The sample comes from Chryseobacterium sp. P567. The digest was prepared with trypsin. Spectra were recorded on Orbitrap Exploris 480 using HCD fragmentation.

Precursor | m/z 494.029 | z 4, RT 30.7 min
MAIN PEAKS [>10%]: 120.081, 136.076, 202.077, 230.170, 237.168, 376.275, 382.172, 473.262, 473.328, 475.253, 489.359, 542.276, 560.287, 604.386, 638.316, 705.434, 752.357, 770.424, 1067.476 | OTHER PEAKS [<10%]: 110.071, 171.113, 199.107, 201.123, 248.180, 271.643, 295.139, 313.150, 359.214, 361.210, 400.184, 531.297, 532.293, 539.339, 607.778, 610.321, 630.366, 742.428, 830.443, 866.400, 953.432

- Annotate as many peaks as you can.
  171.113 [internal PT-CO], 199.107 [internal PT], 201.123 [internal VT], 230.170 [tag ion], 295.139 [internal PTN-H2O], 313.150 [internal PTN], 359.214 [b1], 376.275 [y1], 400.184 [internal PTNS], 489.359 [y2], 532.293 [a3], 542.276 [b3-H2O], 560.287 [b3], 604.386 [y3], 610.321 [internal PLPTNS], 705.434 [y4], 742.428 [a5], 770.424 [b5]

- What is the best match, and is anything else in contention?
  1. [TMT6plex]-ENSPLPTNSVTDIK[TMT6plex] 99%

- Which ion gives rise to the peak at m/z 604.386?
  m/z 604.386 is identified as y3, representing the last 3 residues (DIK), charge 1+.

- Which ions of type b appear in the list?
  b1, b3 and b5.

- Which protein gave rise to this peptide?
  Isoleucyl-tRNA synthetase (AOB46_16340, A0A0N0IUX8, Chryseobacterium indologenes), residues 623 to 636; number of other genes with the same peptide: 2.